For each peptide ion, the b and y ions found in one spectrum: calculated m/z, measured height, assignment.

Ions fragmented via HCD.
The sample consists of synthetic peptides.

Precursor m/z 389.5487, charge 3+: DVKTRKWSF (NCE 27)
166.086	23	y1
215.103	5	b2
253.118	6	y2
412.724	14	y6²⁺
457.764	6	b7²⁺
476.772	100	y7²⁺
501.280	15	b8²⁺
526.306	13	y8²⁺
723.394	1	y5
824.441	4	y6

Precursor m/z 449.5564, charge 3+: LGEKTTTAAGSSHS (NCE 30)
171.113	12	b2
243.109	22	y2
273.119	8	y6²⁺
330.141	15	y3
417.173	18	y4
474.194	100	y5
545.231	80	y6
616.269	26	y7
617.289	28	y13²⁺
630.346	9	b6
717.316	9	y8
731.393	19	b7
802.430	22	b8
919.412	7	y10

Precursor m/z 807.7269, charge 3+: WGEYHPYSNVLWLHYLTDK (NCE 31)
147.113	28	y1
244.108	15	b2
262.140	22	y2
363.187	28	y3
373.151	28	b3
388.701	32	y6²⁺
445.243	14	y7²⁺
476.271	29	y4
536.214	9	b4
538.282	28	y8²⁺
567.736	22	b9²⁺
617.270	23	b10²⁺
639.335	61	y5
673.273	67	b5
673.812	5	b11²⁺
744.896	5	y12²⁺
766.852	11	b12²⁺
776.394	100	y6
823.394	6	b13²⁺
826.428	6	y13²⁺
874.954	51	y14²⁺
889.478	72	y7
891.923	9	b14²⁺
933.389	3	b7
943.483	11	y15²⁺
973.455	8	b15²⁺
1020.421	6	b8
1025.015	5	y16²⁺
1029.997	5	b16²⁺
1075.557	90	y8
1118.047	10	y18²⁺
1134.464	39	b9
1138.034	8	b18²⁺
1188.641	32	y9
1233.532	42	b10
1287.710	3	y10
1346.616	30	b11
1488.785	3	y12
1532.696	5	b12
1645.780	3	b13